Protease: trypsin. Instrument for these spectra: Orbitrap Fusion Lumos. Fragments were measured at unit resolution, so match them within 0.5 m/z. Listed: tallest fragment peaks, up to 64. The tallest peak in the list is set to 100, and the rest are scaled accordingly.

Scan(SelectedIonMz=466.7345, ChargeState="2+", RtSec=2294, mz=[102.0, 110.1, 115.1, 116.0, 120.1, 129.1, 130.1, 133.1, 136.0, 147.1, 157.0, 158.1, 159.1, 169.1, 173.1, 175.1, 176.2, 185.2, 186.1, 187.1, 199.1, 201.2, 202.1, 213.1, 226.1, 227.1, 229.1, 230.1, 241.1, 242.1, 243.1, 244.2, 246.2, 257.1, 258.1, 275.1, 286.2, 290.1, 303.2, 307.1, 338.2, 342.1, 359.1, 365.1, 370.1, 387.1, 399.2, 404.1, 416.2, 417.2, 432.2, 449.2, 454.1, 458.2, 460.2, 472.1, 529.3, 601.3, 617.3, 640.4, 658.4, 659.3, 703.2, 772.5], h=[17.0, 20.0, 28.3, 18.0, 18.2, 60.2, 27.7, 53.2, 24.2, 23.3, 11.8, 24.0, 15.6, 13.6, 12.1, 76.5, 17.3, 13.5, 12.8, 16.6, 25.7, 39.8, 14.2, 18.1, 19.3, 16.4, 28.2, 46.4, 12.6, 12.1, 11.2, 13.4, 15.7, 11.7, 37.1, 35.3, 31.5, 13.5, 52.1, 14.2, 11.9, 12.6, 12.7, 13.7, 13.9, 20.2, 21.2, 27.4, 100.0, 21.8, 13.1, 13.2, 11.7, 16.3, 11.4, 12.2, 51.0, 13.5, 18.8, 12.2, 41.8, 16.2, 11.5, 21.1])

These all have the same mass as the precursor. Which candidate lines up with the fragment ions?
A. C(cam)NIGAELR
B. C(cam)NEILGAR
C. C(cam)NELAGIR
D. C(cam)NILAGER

Choose B, C(cam)NEILGAR.

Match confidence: very high, 99%
Ion assignments: y(4) 416.2, y(1) 175.1, a(1) 133.1, y(3) 303.2, y(5) 529.3, y(6) 658.4, b(2)-NH3 258.1, b(2) 275.1, y(3)-NH3 286.2, y(2)-NH3 229.1, b(3) 404.1, y(1)-NH3 158.1, y(4) M+1 417.2, y(4)-NH3 399.2, y(7) 772.5, b(3)-NH3 387.1, y(6) M+1 659.3, y(2) 246.2, y(6)-H2O 640.4, b(2)-H2O 257.1